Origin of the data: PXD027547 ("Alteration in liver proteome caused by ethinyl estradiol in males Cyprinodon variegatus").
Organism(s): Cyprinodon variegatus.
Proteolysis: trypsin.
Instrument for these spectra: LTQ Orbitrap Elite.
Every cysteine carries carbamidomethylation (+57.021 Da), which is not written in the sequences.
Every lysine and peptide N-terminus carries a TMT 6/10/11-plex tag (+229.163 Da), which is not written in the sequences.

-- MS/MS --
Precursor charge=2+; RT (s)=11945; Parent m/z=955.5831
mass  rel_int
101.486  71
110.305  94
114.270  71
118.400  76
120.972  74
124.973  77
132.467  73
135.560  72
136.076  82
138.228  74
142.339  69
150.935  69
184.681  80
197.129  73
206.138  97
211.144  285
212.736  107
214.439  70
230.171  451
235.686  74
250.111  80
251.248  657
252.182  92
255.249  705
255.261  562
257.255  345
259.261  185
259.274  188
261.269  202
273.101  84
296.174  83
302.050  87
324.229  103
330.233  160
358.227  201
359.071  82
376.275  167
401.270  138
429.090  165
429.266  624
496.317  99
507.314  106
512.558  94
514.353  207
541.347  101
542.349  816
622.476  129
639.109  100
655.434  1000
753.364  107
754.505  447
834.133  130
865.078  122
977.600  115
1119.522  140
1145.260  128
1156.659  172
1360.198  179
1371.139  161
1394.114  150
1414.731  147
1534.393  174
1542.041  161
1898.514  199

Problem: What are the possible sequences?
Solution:
#1 GAAILVPLLYYMK [confident]

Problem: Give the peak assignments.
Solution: 136.076 is Imm-Y, 230.171 is tag ion, 324.229 is int(PLL), 330.233 is a2, 358.227 is b2, 376.275 is y1, 401.270 is a3, 429.266 is b3, 507.314 is y2, 514.353 is a4, 542.349 is b4, 655.434 is b5, 754.505 is b6, 1156.659 is y7

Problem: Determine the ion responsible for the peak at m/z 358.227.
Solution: m/z 358.227 is identified as b2, representing the first 2 residues (GA), charge 1+.

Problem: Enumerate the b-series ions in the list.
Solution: b2, b3, b4, b5 and b6.